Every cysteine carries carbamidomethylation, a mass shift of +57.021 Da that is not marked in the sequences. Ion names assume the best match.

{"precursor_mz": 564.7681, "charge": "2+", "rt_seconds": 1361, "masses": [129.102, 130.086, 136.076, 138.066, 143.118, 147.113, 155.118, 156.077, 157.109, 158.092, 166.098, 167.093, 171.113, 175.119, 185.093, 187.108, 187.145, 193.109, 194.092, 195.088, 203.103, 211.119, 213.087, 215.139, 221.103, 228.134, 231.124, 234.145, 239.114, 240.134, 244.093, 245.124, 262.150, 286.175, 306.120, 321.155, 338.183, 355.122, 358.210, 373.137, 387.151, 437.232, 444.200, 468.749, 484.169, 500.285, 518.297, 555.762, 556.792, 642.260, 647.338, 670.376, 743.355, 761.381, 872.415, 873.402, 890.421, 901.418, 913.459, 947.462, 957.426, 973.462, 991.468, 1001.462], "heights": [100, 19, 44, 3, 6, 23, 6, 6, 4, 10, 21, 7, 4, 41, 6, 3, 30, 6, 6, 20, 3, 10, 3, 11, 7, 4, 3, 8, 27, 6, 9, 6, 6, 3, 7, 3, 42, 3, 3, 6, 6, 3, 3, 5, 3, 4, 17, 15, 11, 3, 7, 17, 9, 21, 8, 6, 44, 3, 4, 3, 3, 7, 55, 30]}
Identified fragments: 175.119 -> y1 +R; 262.150 -> y2 +S; 518.297 -> y4 +E(+14.02)L; 647.338 -> y5 +E; 761.381 -> y6 +N; 890.421 -> y7 +E; 991.468 -> y8 +T; 239.114 -> b2 +HT; 306.120 -> b5 2+ +ENE; 157.109 -> y1-H2O; 158.092 -> y1-NH3; 245.124 -> y2-NH3; 358.210 -> y3-NH3; 500.285 -> y4-H2O; 872.415 -> y7-H2O; 873.402 -> y7-NH3; 973.462 -> y8-H2O; 221.103 -> b2-H2O; 211.119 -> a2; 555.762 -> precursor-H2O 2+; 373.137 -> int. ENE; 387.151 -> int. NEE(+14.02)
Proposed peptides:
* HTENEE(+14.02)LSR, 90%
Precursor error: +0.8 ppm
Bond coverage: 7 of 8
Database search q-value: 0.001
Measured neutral mass: 1127.522 Da

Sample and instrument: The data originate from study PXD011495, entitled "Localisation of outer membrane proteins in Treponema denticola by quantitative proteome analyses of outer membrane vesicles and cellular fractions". Derived from Treponema denticola ATCC 35405. Peptides were generated by digestion with trypsin. Which instrument? Q Exactive.